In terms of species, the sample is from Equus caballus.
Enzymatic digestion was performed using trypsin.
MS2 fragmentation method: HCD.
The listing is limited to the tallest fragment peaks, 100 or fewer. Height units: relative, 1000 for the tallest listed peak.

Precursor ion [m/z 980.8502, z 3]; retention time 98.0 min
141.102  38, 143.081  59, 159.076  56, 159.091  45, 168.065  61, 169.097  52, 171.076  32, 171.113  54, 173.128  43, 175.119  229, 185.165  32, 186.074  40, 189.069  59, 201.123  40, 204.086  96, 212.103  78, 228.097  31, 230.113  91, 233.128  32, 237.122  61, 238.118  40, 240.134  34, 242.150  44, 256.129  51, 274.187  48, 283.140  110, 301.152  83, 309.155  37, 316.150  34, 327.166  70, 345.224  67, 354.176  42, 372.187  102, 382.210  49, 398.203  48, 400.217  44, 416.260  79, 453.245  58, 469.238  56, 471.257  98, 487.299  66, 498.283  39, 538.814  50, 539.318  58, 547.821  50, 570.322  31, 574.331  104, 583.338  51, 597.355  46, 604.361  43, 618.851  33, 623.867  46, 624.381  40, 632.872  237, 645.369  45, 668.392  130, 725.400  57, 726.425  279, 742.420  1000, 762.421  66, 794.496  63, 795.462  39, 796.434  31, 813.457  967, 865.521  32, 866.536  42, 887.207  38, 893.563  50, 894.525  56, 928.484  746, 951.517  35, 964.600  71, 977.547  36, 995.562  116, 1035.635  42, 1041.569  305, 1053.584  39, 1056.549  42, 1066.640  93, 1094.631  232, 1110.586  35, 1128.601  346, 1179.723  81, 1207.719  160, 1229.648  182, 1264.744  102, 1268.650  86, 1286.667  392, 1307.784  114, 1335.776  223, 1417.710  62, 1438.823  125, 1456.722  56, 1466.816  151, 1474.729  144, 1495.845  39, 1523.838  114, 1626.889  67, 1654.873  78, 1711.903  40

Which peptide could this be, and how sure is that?
#1 AASAAVVRPATVLGAMGMGTSLDAPASAAAVR (confidence 99%)

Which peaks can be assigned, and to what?
internal-PA-CO 141.102
b2 143.081
internal-AS 159.076
internal-PA 169.097
internal-AV 171.113
internal-TV-CO 173.128
y1 175.119
internal-MG 189.069
internal-TV 201.123
b3-H2O 212.103
b3 230.113
internal-PAS-H2O 238.118
internal-APA 240.134
internal-AAV 242.150
internal-PAS 256.129
y2 274.187
b4-H2O 283.140
b4 301.152
internal-SLD 316.150
internal-APAS 327.166
y3 345.224
b5-H2O 354.176
b5 372.187
internal-PASAA 398.203
y4 416.260
b6-H2O 453.245
internal-PASAAA 469.238
b6 471.257
y5 487.299
b11++ 498.283
b12-H2O++ 538.814
internal-PATVLG 539.318
b12++ 547.821
b7 570.322
y6 574.331
b13++ 604.361
b14-H2O++ 623.867
b14++ 632.872
y7 645.369
b15++ 668.392
y8-NH3 725.400
b8 726.425
y8 742.420
b17++ 762.421
y9-NH3 796.434
y9 813.457
y10 928.484
b11-H2O 977.547
b11 995.562
y11 1041.569
a12 1066.640
b12 1094.631
y12-H2O 1110.586
y12 1128.601
a13 1179.723
b13 1207.719
y13 1229.648
b14 1264.744
y14-H2O 1268.650
y14 1286.667
a15 1307.784
b15 1335.776
y15 1417.710
a16 1438.823
y16-H2O 1456.722
b16 1466.816
y16 1474.729
a17 1495.845
b17 1523.838
a18 1626.889
b18 1654.873
b19 1711.903